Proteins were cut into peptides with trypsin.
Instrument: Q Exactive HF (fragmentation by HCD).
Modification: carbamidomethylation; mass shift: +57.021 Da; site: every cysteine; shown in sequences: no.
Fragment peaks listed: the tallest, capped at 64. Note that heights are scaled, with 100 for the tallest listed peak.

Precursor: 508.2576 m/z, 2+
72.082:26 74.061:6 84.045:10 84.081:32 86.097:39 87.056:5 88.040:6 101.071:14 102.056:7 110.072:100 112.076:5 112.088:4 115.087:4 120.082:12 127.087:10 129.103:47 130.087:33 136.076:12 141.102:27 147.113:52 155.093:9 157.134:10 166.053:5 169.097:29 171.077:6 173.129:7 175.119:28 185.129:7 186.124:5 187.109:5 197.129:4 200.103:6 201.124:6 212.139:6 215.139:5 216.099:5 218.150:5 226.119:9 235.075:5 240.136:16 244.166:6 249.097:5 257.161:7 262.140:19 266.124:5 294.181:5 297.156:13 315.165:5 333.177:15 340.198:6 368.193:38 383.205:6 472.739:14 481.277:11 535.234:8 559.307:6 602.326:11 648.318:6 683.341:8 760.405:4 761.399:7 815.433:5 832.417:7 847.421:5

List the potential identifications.
[Gln->pyro-Glu]-QKQLSDGEK [98%]

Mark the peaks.
84.045 a_1
84.081 imm K-NH3
86.097 imm L/I
88.040 imm D
101.071 imm Q
102.056 imm E
129.103 y_1-H2O
130.087 y_1-NH3
147.113 y_1
212.139 a_2
240.136 b_2
315.165 y_3-H2O
333.177 y_3
340.198 a_3
368.193 b_3
481.277 b_4
535.234 y_5
648.318 y_6
683.341 b_6

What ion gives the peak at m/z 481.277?
The ion b_4 gives the peak at m/z 481.277; it corresponds to the first 4 residues (QKQL), charge 1+.

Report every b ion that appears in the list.
b2, b3, b4 and b6.